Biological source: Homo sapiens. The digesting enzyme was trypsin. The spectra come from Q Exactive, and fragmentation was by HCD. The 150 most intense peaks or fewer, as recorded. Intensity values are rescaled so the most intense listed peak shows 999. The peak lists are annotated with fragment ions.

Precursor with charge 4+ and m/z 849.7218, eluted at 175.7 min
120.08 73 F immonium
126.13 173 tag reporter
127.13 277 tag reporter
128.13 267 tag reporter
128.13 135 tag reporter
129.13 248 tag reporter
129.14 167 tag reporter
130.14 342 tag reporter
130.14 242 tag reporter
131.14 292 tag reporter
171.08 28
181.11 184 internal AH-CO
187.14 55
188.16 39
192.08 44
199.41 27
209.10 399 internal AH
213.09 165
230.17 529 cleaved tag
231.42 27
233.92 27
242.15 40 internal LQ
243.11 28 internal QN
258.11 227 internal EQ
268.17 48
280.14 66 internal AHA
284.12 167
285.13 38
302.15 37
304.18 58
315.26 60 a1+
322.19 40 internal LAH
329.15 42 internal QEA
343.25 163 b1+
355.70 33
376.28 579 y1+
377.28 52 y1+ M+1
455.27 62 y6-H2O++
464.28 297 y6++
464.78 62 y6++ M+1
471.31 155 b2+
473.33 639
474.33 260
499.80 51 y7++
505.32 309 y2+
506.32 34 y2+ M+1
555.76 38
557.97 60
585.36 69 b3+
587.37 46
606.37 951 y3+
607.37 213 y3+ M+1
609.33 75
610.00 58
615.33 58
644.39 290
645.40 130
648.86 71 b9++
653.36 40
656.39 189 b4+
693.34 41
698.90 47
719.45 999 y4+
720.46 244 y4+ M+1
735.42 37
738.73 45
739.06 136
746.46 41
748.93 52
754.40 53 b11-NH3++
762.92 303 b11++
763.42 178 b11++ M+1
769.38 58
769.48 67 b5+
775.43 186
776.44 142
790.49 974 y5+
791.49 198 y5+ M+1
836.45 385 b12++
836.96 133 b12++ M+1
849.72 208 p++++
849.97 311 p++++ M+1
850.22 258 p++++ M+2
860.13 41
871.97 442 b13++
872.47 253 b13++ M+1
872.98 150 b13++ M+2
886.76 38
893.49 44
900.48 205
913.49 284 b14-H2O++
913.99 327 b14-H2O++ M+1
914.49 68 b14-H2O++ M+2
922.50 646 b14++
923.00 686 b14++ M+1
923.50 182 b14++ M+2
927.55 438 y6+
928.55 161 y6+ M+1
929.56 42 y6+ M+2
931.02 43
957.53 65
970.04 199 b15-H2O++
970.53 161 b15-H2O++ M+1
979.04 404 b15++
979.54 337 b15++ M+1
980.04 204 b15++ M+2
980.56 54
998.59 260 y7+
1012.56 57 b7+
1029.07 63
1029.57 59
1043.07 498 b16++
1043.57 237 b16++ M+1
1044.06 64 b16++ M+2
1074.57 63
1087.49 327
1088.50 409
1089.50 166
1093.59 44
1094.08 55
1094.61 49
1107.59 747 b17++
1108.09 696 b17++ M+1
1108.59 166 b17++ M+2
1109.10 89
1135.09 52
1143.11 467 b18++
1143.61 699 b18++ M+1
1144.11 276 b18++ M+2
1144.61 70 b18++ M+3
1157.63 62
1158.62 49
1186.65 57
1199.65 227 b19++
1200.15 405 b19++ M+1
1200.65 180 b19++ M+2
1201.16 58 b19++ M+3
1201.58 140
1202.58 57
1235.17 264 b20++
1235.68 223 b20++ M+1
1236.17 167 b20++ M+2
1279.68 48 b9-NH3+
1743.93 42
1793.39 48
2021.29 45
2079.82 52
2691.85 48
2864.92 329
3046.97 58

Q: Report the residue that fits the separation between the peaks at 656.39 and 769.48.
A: Here the gap is 113.09, a match for leucine or isoleucine (L/I) with its residue mass of 113.08.

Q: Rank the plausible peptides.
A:
  (tmt)-LQNALNEQRVEFATLQEALAHALTEK(tmt) [near certain]

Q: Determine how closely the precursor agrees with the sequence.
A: With a calculated m/z of 849.7226, the error comes to -1.0 ppm.

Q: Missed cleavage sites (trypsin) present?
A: Uncut after R9; total 1.

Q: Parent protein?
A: Nuclear mitotic apparatus protein 1 (NUMA1, Q14980), residues 1034 to 1059.

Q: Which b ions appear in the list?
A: b1, b2, b3, b4, b5, b7, b9, b11, b12, b13, b14, b15, b16, b17, b18, b19 and b20.